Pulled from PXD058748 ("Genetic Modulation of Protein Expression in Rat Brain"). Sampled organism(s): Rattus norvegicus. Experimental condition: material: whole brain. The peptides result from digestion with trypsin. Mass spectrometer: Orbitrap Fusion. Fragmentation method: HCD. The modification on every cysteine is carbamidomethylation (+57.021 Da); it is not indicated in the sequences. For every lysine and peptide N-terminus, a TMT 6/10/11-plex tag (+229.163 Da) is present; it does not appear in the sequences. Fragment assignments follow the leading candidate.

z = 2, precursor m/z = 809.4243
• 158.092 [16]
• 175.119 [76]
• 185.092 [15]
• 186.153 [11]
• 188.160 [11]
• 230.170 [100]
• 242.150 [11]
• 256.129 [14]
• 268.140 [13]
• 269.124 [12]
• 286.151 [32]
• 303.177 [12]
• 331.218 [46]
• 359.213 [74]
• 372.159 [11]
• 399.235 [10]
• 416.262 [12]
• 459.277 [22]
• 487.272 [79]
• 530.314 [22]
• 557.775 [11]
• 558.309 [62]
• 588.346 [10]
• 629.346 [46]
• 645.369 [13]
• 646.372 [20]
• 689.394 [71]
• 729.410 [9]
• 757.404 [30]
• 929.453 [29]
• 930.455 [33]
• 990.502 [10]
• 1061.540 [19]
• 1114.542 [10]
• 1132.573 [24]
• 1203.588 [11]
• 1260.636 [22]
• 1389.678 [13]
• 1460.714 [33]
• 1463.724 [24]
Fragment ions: 158.092 [y1-NH3]; 175.119 [y1]; 230.170 [intact tag]; 242.150 [int LQ]; 286.151 [y2-NH3]; 303.177 [y2]; 331.218 [a1]; 359.213 [b1]; 399.235 [y3-NH3]; 416.262 [y3]; 459.277 [a2]; 487.272 [b2]; 530.314 [a3]; 557.775 [y11-NH3++]; 558.309 [b3]; 588.346 [y5]; 629.346 [b4]; 689.394 [y6]; 729.410 [a5]; 757.404 [b5]; 929.453 [b7]; 930.455 [b7 M+1]
Possible sequences:
1. EQAAQGDTTALQR (99%)
Modified residues: only the fixed ones | Intensity explained: 74% | Species: Rattus norvegicus | Residues the ladder does not order: G6-D7, T9-A10